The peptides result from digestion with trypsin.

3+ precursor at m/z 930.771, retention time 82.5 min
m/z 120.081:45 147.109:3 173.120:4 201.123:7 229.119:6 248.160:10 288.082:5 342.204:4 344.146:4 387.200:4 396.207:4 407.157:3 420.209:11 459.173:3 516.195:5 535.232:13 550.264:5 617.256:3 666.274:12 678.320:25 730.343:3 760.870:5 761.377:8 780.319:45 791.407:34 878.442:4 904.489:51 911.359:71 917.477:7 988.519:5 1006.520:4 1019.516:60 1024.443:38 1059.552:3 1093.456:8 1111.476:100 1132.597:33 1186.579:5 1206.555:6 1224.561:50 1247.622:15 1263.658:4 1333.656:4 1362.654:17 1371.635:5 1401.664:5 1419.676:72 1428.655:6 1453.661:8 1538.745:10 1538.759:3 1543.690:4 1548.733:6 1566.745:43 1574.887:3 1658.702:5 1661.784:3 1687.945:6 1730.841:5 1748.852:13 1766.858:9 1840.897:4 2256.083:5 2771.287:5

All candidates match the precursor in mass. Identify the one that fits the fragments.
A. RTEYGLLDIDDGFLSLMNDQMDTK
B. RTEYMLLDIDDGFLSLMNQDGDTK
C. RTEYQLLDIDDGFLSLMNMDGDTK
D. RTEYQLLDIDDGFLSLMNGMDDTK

C

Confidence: 99%
Assignments:
mz,ion
120.081,Imm-F
201.123,internal-LS
229.119,internal-LD
248.160,y2
288.082,internal-DDG
342.204,internal-LLD
344.146,internal-DID
387.200,b3
396.207,b6++
420.209,y4
459.173,internal-DIDD
535.232,y5
550.264,b4
666.274,y6
678.320,b5
780.319,y7
791.407,b6
904.489,b7
911.359,y8
1019.516,b8
1024.443,y9
1093.456,y10-H2O
1111.476,y10
1132.597,b9
1206.555,y11-H2O
1224.561,y11
1247.622,b10
1362.654,b11
1371.635,y12
1401.664,b12-H2O
1419.676,b12
1428.655,y13
1538.745,a13
1543.690,y14
1548.733,b13-H2O
1566.745,b13
1658.702,y15
1748.852,b15-H2O
1766.858,b15
2256.083,b19